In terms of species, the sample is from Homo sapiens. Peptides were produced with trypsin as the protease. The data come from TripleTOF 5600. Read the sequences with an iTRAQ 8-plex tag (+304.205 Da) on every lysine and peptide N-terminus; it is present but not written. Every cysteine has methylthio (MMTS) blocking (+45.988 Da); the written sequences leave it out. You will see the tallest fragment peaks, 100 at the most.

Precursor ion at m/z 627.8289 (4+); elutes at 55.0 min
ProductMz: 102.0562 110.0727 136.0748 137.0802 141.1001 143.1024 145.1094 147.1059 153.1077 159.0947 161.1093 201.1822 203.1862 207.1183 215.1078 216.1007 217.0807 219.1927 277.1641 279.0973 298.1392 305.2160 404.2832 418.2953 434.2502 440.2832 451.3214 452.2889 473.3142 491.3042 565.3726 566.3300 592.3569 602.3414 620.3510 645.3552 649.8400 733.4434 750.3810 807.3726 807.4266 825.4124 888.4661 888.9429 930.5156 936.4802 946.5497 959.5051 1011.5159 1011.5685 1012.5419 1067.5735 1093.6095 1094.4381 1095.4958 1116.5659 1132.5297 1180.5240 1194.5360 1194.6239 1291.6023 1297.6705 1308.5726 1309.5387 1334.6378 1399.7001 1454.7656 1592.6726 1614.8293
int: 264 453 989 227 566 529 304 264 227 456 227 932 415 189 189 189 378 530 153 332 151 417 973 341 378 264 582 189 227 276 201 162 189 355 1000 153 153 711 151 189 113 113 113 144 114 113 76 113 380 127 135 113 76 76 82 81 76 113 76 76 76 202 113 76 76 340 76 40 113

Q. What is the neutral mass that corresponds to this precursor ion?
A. First m/z − 1.00728, then × 4: 2507.286 Da.

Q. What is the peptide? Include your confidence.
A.
1. VSELYDVTWEEMRDK | 99%

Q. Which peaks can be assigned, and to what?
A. 102.0562 Imm-E, 136.0748 Imm-Y, 137.0802 Imm-Y M+1, 159.0947 Imm-W, 305.2160 intact tag, 404.2832 b1, 451.3214 y1, 473.3142 b2-H2O, 491.3042 b2, 592.3569 a3, 602.3414 b3-H2O, 620.3510 b3, 733.4434 b4, 936.4802 y12-NH3(2+), 1011.5159 b6, 1297.6705 y7

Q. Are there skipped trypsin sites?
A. Missed cleavages: 1; C-terminal to R13.

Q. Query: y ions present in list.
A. y1 and y7.